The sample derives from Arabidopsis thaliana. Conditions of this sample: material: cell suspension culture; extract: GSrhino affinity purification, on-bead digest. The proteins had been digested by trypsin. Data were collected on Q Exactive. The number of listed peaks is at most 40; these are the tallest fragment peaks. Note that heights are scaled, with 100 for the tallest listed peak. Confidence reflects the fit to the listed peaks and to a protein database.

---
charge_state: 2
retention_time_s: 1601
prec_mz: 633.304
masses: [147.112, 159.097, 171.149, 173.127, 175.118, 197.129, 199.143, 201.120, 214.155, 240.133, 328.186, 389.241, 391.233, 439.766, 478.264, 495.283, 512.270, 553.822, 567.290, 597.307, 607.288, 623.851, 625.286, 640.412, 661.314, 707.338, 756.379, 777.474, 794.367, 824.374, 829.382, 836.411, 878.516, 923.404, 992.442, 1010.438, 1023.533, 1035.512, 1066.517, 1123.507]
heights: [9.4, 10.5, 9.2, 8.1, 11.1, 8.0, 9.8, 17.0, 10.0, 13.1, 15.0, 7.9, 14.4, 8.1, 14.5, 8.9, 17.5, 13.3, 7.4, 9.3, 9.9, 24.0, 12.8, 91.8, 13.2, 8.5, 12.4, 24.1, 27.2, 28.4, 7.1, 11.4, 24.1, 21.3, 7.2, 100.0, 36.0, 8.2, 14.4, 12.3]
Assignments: 147.112 y1, 391.233 y3, 478.264 y4, 707.338 y6, 794.367 y7, 923.404 y8, 1010.438 y9, 1123.507 y10, 992.442 y9-H2O
Peptide: AAISESNDSPFK [99%]
Modifications: none
Elemental formula: C54H84N14O21
Share of listed intensity explained: 30%
Bonds covered: 8 of 11
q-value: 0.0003
Neutral mass: 1264.593 Da